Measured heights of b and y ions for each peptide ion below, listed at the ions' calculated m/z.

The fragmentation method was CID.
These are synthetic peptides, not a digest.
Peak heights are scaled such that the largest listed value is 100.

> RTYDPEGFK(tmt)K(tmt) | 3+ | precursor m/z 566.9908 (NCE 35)
367.270	1	y2++
376.276	3	y1
440.805	1	y3++
469.315	24	y4++
533.837	2	y5++
536.246	67	b4
582.363	100	y6++
662.348	2	b9++
721.408	2	y8++
762.342	4	b6
771.932	16	y9++

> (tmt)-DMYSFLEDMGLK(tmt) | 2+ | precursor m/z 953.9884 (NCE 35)
345.197	24	b1
376.276	19	y1
476.238	18	b2
489.360	8	y2
546.381	21	y3
639.301	26	b3
677.422	100	y4
726.333	21	b4
792.449	33	y5
873.401	29	b5
921.491	31	y6
986.485	22	b6
1034.575	26	y7
1115.528	27	b7
1181.644	18	y8
1230.555	89	b8
1268.676	32	y9
1361.595	10	b9
1418.617	11	b10
1431.739	14	y10
1531.701	13	b11
1562.780	12	y11

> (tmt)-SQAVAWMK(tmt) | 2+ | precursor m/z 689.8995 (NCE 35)
317.202	17	b1
376.276	53	y1
445.261	40	b2
507.316	45	y2
516.298	68	b3
615.366	100	b4
693.396	3	y3
764.433	82	y4
863.501	37	y5
872.483	37	b6
934.538	29	y6
1003.523	18	b7
1062.597	16	y7

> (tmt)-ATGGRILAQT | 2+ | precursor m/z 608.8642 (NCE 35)
248.124	3	y2
301.207	12	b1
319.161	1	y3
336.703	11	b5++
379.730	2	y7++
393.245	5	b6++
402.255	5	b2
449.787	9	b7++
459.276	3	b3
485.306	18	b8++
516.298	3	b4
545.329	2	y5
549.335	100	b9++
672.399	4	b5
701.430	1	y6
758.452	2	y7
785.483	2	b6
815.473	11	y8
898.567	6	b7
916.521	21	y9
969.604	5	b8
1097.663	1	b9

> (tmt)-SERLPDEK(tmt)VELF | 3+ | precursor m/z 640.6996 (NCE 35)
279.170	3	y2
301.677	14	b3++
317.202	3	b1
358.219	3	b4++
406.745	3	b5++
446.245	8	b2
464.258	100	b6++
528.780	12	b7++
602.346	5	b3
603.334	5	y8++
707.409	6	b8++
715.430	6	b4
737.927	11	y10++
756.943	3	b9++
802.448	3	y11++
821.464	12	b10++
864.539	12	y5
878.006	3	b11++
927.510	8	b6
993.582	26	y6
1056.552	2	b7
1205.661	5	y8
1318.746	2	y9

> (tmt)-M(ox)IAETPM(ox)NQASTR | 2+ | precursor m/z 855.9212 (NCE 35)
690.369	100	b4
920.425	100	y8
1021.473	100	y9
1221.553	50	y11

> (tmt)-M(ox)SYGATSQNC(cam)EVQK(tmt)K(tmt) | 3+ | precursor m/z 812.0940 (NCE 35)
367.270	8	y2++
376.276	30	y1
377.206	15	b1
431.300	12	y3++
464.238	8	b2
480.834	22	y4++
545.355	15	y5++
625.371	20	y6++
627.301	18	b3
682.392	27	y7++
684.322	8	b4
733.534	30	y2
746.421	20	y8++
755.360	27	b5
789.937	100	y9++
840.461	18	y10++
856.407	15	b6
861.592	27	y3
875.980	18	y11++
904.490	40	y12++
943.439	5	b7
960.661	18	y4
986.022	35	y13++
1030.003	88	b14++
1071.498	35	b8
1089.703	8	y5
1185.541	8	b9
1249.734	8	y6
1474.614	8	b11